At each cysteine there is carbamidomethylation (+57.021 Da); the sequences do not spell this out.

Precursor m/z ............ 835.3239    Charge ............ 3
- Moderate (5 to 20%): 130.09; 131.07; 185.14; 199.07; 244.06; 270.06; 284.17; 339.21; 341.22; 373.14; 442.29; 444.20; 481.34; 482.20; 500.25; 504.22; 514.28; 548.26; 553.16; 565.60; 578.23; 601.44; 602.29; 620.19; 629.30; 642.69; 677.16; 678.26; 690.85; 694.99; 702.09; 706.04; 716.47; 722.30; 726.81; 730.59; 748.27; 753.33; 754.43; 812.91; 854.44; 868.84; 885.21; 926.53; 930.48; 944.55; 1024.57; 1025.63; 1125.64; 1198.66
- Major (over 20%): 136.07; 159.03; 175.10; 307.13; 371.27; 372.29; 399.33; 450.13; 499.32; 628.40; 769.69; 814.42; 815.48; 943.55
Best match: SADCSVQT[+79.9663]DDEDSAEWEQPVR
Match confidence: low
Runners-up: SADCSVQTDDEDS[+79.9663]AEWEQPVR (low); SADCS[+79.9663]VQTDDEDSAEWEQPVR (very low)
Positional isomers that this scan does not fully resolve.
Protein match: Protein bassoon (BSN, Q9UPA5)
Residues: 2607-2627
Measured neutral mass: 2502.950 Da
Peak identities (best match): y1 = 175.10, y3 = 371.27, y4 = 499.32, y5 = 628.40, y6 = 814.42, y7 = 943.55, b6 = 620.19, b7 = 748.27, y4-H2O = 481.34, b6-H2O = 602.29, y3 isotope = 372.29, y5 isotope = 629.30, y6 isotope = 815.48, y7 isotope = 944.55

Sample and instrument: The sample originates from Homo sapiens. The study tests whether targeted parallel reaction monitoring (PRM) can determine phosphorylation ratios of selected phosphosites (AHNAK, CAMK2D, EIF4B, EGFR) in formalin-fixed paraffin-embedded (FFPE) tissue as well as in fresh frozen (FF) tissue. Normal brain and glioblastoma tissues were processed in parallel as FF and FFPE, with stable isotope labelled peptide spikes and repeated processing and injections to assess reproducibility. The sample: material: fresh frozen brain tissue; clinical group: normal brain. Measurements were performed with Orbitrap Fusion Lumos as the instrument. Expect fragment mass errors of up to 0.5 m/z.